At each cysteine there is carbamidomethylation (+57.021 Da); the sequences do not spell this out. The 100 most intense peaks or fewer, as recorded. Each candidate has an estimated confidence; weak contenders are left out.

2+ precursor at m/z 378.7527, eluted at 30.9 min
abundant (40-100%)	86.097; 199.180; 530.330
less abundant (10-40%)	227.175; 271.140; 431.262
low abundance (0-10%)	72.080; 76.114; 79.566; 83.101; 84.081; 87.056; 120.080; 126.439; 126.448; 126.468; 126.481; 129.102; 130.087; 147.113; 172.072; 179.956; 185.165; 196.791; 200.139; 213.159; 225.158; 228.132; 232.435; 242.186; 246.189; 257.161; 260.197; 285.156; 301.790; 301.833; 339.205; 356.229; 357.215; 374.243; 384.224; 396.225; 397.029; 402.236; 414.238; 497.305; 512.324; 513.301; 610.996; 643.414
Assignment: LLVGNLK
Confidence in the match: very strong, 99%
Modifications: none; Elemental formula: C35H65N9O9; Theoretical neutral mass: 755.4905 Da; Precursor error: +0.4 ppm; Bond coverage: 6 of 6; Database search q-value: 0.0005; Organism: Sordaria macrospora
Interpreted peaks:
72.080	imm(V)
84.081	imm(K-NH3)
86.097	imm(L/I)
87.056	imm(N)
129.102	y1-H2O
130.087	y1-NH3
147.113	y1
172.072	internal GN
185.165	internal LV-CO
199.180	a2
200.139	internal NL-CO
213.159	internal LV
227.175	b2
228.132	internal NL
242.186	y2-H2O
260.197	y2
271.140	internal VGN
285.156	internal GNL
356.229	y3-H2O
357.215	y3-NH3
374.243	y3
384.224	internal LVGN
414.238	y4-NH3
431.262	y4
497.305	b5
513.301	y5-NH3
530.330	y5
643.414	y6

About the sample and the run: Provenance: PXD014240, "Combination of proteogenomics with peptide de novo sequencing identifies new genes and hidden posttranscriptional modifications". Sample organism: Sordaria macrospora. Recorded for this sample: strain: R19027 (wild type); genotype: wild type; genome: PRJNA391581; material: mycelium; time: 7 days; medium: BMM liquid medium; method: trypsin digestion, pH 8. The enzyme used for digestion was trypsin.